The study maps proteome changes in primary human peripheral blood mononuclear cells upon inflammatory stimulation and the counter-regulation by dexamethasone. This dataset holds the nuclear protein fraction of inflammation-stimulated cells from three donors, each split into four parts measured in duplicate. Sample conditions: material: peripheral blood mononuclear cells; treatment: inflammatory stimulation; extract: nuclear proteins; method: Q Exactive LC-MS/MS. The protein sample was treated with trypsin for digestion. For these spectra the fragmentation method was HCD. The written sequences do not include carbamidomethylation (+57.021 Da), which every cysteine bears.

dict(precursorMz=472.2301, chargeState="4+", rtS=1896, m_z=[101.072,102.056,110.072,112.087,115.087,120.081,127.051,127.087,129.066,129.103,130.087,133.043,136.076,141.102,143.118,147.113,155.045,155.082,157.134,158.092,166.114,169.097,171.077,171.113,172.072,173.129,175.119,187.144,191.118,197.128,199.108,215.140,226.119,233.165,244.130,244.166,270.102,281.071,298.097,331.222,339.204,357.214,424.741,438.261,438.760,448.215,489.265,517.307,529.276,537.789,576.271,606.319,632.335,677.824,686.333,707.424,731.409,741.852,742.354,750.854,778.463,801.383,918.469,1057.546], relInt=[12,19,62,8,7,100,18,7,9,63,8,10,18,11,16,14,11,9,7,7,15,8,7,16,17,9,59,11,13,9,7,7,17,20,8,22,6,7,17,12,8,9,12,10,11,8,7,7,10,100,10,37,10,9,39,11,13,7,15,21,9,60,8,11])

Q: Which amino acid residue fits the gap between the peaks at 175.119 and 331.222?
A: Observed difference: 156.103. Matching residue: arginine (R). Residue mass: 156.101.

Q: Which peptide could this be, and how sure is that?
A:
1) LGNTECHPEQFLERR	99%

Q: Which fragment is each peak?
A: Imm-Q 101.072, Imm-E 102.056, Imm-H 110.072, Imm-R-NH3 112.087, Imm-F 120.081, Imm-C(cam) 133.043, a2 143.118, y1-NH3 158.092, y2(2+) 166.114, b2 171.113, int. GN 172.072, y1 175.119, int. CH-CO 270.102, int. CH 298.097, y2 331.222, y6(2+) 424.741, y7(2+) 489.265, y8-NH3(2+) 529.276, y8(2+) 537.789, y9(2+) 606.319, y10-NH3(2+) 677.824, y10(2+) 686.333, y11-H2O(2+) 741.852, y11(2+) 750.854, y12(2+) 801.383, y8-NH3 1057.546

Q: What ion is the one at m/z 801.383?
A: The peak at m/z 801.383 comes from y12(2+), that is, the last 12 residues (TECHPEQFLERR), charge 2+.

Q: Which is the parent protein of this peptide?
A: Protein TASOR (TASOR, Q9UK61), residues 1255 to 1269.

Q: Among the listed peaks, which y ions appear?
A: y1, y2, y6, y7, y8, y9, y10, y11 and y12.